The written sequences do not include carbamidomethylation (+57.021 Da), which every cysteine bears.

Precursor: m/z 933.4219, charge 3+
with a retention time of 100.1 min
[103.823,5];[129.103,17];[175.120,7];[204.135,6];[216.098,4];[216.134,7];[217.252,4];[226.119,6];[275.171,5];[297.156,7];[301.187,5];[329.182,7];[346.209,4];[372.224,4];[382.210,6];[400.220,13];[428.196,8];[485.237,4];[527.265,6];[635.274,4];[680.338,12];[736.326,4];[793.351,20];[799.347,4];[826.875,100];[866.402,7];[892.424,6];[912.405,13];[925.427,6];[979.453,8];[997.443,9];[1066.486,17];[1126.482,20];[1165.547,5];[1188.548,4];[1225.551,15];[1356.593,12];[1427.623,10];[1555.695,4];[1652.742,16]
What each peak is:
204.135 y2
275.171 y3
346.209 y4
736.326 y7
793.351 y8
892.424 y9
979.453 y10
1066.486 y11
1165.547 y12
216.098 b3
329.182 b4
400.220 b5
129.103 y1-H2O
382.210 b5-H2O
301.187 a4
372.224 a5
Best candidate: SAGLAPDCEASATAETTVSSVGTCEAAGK, 0.90
PTMs: only the fixed ones
Elemental formula: C111H184N32O48S2
Error: +2.0 ppm
Protein match: Adenosine 5'-monophosphoramidase HINT3 (HINT3, Q9NQE9)
Location: 9-37
Organism: Homo sapiens
Observed mass: 2797.244 Da
Residues whose order the peaks leave open: S1-G3, P6-T17, T23-E25, G28-K29

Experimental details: In terms of species, the sample is from Homo sapiens. Conditions of this sample: material: brain tissue; clinical group: idiopathic Parkinson's disease. Enzymatic digestion was performed using trypsin. Spectra were acquired by HCD fragmentation; the instrument was Q Exactive HF.